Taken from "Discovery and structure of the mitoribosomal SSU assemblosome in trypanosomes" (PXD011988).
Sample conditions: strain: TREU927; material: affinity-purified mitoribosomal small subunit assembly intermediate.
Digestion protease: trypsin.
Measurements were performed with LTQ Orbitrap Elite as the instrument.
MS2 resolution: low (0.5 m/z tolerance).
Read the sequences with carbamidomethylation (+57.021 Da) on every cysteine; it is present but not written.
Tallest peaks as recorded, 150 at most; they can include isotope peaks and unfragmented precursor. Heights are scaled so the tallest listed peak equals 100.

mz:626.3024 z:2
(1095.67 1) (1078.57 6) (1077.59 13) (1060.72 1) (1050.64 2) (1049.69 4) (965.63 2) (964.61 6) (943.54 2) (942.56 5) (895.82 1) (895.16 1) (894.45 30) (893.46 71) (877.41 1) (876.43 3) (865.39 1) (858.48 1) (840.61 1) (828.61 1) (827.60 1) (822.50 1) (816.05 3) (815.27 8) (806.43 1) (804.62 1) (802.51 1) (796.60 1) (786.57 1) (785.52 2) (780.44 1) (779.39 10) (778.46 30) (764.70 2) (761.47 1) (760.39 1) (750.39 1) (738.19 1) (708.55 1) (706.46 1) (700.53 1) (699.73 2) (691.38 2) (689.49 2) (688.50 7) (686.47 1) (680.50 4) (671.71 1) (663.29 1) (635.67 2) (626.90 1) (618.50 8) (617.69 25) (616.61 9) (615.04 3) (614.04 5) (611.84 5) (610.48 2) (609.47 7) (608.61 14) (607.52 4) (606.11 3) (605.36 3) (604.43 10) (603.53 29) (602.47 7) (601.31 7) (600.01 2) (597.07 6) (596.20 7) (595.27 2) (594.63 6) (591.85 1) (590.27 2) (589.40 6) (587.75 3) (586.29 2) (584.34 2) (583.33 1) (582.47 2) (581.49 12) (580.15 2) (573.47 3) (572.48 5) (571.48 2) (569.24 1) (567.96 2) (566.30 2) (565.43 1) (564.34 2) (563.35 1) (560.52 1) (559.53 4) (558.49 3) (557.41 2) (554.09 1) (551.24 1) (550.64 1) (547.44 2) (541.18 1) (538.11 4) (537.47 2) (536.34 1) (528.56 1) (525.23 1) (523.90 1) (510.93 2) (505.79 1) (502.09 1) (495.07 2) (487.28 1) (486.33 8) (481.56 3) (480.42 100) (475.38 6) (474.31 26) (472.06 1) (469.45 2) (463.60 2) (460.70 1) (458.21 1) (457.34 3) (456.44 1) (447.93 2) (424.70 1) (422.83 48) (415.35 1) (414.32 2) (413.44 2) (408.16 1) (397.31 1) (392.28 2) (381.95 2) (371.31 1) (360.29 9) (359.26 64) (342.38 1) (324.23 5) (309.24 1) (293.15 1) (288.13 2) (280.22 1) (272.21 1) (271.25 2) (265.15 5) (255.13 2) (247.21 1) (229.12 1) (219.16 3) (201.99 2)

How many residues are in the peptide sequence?
Its length is 10 residues.

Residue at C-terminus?
R (arginine).

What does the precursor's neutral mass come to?
Take the m/z, subtract 1.00728, multiply what remains by 2, and you get 1250.590 Da.

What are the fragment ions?
359.26 y3 +ALR, 474.31 y4 +D, 589.40 y5 +D, 688.50 y6 +V, 422.83 y7++ +R, 480.42 y8++ +D, 564.34 b4, 778.46 b6 +VD, 893.46 b7 +D, 964.61 b8 +A, 1077.59 b9 +L, 271.25 y2-NH3, 457.34 y4-NH3, 942.56 y8-NH3, 876.43 b7-NH3, 265.15 a2, 617.69 precursor-H2O++, 360.29 y3 isotope, 458.21 y4-NH3 isotope, 475.38 y4 isotope, 590.27 y5 isotope, 689.49 y6 isotope, 779.39 b6 isotope, 877.41 b7-NH3 isotope, 894.45 b7 isotope, 943.54 y8-NH3 isotope, 965.63 b8 isotope, 1078.57 b9 isotope

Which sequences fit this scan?
YEDRVDDALR (prob. 0.99)